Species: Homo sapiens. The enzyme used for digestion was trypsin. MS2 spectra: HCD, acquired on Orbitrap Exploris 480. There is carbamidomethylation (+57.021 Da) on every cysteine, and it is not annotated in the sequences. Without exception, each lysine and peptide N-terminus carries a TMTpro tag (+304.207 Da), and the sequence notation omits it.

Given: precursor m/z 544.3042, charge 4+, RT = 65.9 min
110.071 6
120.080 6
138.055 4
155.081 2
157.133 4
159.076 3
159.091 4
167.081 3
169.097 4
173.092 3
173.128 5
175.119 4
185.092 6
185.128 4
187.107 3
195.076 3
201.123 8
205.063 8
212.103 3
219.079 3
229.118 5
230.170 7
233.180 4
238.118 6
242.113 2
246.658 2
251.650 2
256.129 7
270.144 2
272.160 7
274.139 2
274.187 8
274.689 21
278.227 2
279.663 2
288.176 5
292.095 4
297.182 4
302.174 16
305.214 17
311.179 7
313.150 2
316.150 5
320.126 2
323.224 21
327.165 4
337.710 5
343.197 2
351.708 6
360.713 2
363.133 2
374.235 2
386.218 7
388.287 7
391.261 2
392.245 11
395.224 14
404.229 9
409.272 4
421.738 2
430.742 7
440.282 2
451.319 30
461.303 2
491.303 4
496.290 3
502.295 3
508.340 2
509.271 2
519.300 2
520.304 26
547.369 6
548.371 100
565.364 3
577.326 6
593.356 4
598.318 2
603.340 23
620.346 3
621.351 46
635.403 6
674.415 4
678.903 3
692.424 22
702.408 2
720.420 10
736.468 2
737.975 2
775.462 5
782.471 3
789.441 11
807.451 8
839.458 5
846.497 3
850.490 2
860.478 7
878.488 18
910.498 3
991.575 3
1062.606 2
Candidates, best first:
1. SQTVSAIATTAM(+15.99)GSPK, probability 0.99
Modifications: oxidation on M12; Formula: C80[13C]14H162N20[15N]4O31S; Mass error: -1.5 ppm; Bond coverage: 14 of 15; From protein: Tenascin (TNC, P24821); Location: 1699-1714; Organism: Homo sapiens
Identified fragments: [(548.371, "y2+"), (621.351, "b3+"), (451.319, "y1+"), (520.304, "b2+"), (603.340, "b3-H2O+"), (692.424, "y4+"), (274.689, "y2++"), (878.488, "b6+"), (305.214, "intact tag"), (789.441, "b5-H2O+"), (392.245, "b1+"), (720.420, "b4+"), (205.063, "int M(+15.99)G"), (201.123, "int TV"), (807.451, "b5+"), (860.478, "b6-H2O+"), (256.129, "int ATT-H2O"), (272.160, "int SAI"), (185.092, "int SP"), (635.403, "y3+"), (337.710, "y4-H2O++"), (173.128, "int TV-CO"), (839.458, "y5+"), (775.462, "y5-CH4SO+"), (593.356, "a3+"), (157.133, "int AI-CO"), (185.128, "int AI"), (674.415, "y4-H2O+"), (169.097, "int VS-H2O"), (292.095, "int M(+15.99)GS"), (159.076, "int SA"), (219.079, "int AM(+15.99)"), (991.575, "b7+"), (173.092, "int AT"), (846.497, "y6-CH4SO+"), (167.081, "int SP-H2O"), (187.107, "int VS"), (502.295, "b2-H2O+"), (910.498, "y6+"), (343.197, "int SAIA"), (242.113, "int GSP"), (702.408, "b4-H2O+"), (1062.606, "b8+"), (320.126, "int TAM(+15.99)"), (850.490, "a6+"), (155.081, "int AT-H2O"), (274.139, "int ATT"), (363.133, "int AM(+15.99)GS")]